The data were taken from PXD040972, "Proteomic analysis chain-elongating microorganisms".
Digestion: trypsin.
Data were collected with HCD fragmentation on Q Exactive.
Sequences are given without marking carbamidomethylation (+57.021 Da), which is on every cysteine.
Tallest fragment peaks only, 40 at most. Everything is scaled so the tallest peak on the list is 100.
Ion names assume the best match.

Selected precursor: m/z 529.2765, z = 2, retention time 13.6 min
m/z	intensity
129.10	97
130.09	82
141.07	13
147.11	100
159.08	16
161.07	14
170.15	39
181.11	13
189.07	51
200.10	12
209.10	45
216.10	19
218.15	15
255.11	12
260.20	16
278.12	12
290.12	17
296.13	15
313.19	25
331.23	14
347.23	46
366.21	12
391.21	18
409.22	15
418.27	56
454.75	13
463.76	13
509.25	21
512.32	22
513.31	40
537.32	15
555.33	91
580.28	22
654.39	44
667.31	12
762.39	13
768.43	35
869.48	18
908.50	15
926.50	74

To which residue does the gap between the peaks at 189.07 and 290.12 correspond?
Observed difference: 101.05. Matching residue: threonine (T). Residue mass: 101.05.

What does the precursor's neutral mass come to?
1056.538 Da, found by subtracting 1.00728 from the m/z and multiplying the difference by 2.

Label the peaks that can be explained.
y1	147.11
y2	260.20
y3	347.23
y4	418.27
y5	555.33
y6	654.39
y7	768.43
y8	869.48
y9	926.50
y9²⁺	463.76
b2	189.07
b3	290.12
y1-H2O	129.10
y1-NH3	130.09
y5-H2O	537.32
y9-H2O	908.50
y9-H2O²⁺	454.75
a2	161.07
int(GT-H2O)	141.07
int(GT)	159.08
int(HA-CO)	181.11
int(HA)	209.10
int(TN)	216.10
int(HASI)	409.22

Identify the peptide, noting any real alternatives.
MGTNVHASIK [very strong, 99%]